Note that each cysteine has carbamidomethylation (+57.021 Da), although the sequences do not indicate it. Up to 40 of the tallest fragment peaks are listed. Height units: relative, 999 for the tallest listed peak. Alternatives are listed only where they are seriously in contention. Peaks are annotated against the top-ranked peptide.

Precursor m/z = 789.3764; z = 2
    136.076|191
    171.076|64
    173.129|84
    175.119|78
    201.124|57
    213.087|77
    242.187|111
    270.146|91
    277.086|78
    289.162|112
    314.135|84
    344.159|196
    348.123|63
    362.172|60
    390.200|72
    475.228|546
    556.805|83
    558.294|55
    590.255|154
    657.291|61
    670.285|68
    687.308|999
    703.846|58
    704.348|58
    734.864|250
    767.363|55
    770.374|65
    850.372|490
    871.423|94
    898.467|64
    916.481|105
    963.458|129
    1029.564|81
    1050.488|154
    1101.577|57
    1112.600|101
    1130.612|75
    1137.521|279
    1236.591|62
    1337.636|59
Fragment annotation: none
Top hit: unknown

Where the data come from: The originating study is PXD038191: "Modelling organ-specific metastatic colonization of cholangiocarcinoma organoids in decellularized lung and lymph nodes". The sample derives from Homo sapiens. Recorded for this sample: material: decellularized lung tissue. Proteolysis: trypsin. Instrument and fragmentation method: Orbitrap Fusion Lumos, HCD.